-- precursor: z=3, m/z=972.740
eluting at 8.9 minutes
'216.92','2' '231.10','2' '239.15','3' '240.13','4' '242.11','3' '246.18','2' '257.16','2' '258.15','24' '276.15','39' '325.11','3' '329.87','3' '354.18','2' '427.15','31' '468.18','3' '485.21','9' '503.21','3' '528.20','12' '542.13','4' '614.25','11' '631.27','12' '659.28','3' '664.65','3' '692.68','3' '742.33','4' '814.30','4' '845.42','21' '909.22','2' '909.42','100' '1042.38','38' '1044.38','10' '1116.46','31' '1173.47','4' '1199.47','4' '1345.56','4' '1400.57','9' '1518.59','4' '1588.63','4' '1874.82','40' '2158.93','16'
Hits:
1. ASTENQKPAGNAC(+57.02)AC(+57.02)GTRPADAC(+57.02)TC(+47.98)EK (prob. 0.40)
Measured neutral mass: 2915.198 Da
Fragment matches: internal-TE 231.10; b3-18 242.11; internal-QK 257.16; y2-18 258.15; y2 276.15; y3 427.15; b5 503.21; y4 528.20; b6-17 614.25; b6 631.27; b7-17 742.33; y9 1042.38; b18 1874.82

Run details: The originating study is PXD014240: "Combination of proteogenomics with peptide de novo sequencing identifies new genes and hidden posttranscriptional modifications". Sample source (organism): Sordaria macrospora. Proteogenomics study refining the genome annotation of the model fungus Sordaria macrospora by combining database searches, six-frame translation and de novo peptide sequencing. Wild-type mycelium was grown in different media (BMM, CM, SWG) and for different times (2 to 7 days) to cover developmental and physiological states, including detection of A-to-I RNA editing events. Sample details: strain: R19027 (wild type); genotype: wild type; genome: PRJNA391581; material: mycelium; time: 7 days; medium: BMM liquid medium; method: trypsin digestion, pH 8. The enzyme used for digestion was trypsin.